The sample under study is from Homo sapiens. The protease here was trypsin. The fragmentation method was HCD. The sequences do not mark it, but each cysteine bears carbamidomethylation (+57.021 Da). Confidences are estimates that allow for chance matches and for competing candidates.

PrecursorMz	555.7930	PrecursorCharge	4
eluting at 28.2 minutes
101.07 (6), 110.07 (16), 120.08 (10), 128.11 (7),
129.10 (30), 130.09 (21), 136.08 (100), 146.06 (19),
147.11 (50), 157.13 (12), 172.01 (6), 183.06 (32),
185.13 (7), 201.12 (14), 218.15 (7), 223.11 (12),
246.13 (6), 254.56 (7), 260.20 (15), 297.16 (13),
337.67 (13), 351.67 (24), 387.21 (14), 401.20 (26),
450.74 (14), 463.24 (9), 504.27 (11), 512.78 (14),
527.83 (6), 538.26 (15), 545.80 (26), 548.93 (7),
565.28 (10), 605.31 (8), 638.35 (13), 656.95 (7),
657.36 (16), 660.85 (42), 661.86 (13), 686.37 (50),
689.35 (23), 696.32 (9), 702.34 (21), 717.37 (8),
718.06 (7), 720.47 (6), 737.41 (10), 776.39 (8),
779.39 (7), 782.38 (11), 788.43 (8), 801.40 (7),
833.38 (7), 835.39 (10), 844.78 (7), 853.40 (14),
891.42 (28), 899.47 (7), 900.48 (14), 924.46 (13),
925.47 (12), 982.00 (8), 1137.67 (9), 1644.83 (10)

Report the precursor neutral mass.
In daltons, 2219.143, from (m/z − 1.00728) × 4.

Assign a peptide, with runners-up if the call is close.
YSGTRHVVPAQVHVN(+0.98)GDAALK
ID confidence: 0.99
Lower-ranked matches: none

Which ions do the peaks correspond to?
147.11	y1+
260.20	y2+
689.35	y7+
925.47	y9+
463.24	y9++
512.78	y10++
660.85	y13++
638.35	y18+++
657.36	y19+++
686.37	y20+++
565.28	b5+
702.34	b6+
351.67	b6++
801.40	b7+
401.20	b7++
900.48	b8+
450.74	b8++
129.10	y1-H2O+
130.09	y1-NH3+
504.27	y10-NH3++
223.11	a2+
157.13	internal AL-CO
185.13	internal AL
297.16	internal PAQ
101.07	Q immonium
110.07	H immonium
136.08	Y immonium